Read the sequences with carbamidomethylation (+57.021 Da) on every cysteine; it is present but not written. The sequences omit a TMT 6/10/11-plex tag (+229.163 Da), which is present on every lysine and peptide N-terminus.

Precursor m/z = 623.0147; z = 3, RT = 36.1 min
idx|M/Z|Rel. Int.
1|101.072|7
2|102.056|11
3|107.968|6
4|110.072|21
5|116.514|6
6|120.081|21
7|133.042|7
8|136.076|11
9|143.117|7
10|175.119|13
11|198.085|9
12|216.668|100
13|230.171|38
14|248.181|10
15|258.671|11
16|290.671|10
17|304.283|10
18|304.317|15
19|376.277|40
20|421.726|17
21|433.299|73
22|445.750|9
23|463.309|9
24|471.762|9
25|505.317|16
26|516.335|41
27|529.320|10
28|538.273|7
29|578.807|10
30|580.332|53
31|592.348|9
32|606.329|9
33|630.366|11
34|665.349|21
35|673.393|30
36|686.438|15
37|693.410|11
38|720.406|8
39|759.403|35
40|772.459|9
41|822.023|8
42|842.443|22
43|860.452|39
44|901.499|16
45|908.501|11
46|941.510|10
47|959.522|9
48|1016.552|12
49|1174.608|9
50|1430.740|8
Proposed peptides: {"DIATETVGTGIM(ox)GK": "almost certain"}
Elemental formula: C74[13C]8H141N17[15N]2O27S
Error: +2.6 ppm
Cleavages seen: 10 of 13
Protein: Inositol polyphosphate 5-phosphatase OCRL (Ocrl, D3ZGS3)
Protein positions: 339-352
Measured neutral mass: 1866.022 Da
Residues the ladder does not order: D1-A3, T9-G10
Annotated peaks:
  433.299 y_2
  580.332 y_3
  516.335 y_3-CH4SO
  376.277 y_1
  860.452 b_6
  230.171 whole tag
  759.403 b_5
  842.443 b_6-H2O
  686.438 y_5-CH4SO
  1016.552 b_8
  630.366 b_4
  258.671 y_3-CH4SO++
  908.501 y_7
  102.056 immonium E
  693.410 y_4
  290.671 y_3++
  941.510 b_7-H2O
  529.320 b_3
  959.522 b_7
  445.750 y_7-H2O++
  1174.608 b_10

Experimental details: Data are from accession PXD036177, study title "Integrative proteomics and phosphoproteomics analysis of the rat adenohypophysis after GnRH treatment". Sample: Rattus norvegicus. Recorded for this sample: material: adenohypophysis; multiplexed conditions: negative control and GnRH (gonadorelin) treated. Peptides were generated by digestion with trypsin. Instrument = Q Exactive HF; fragmentation = HCD.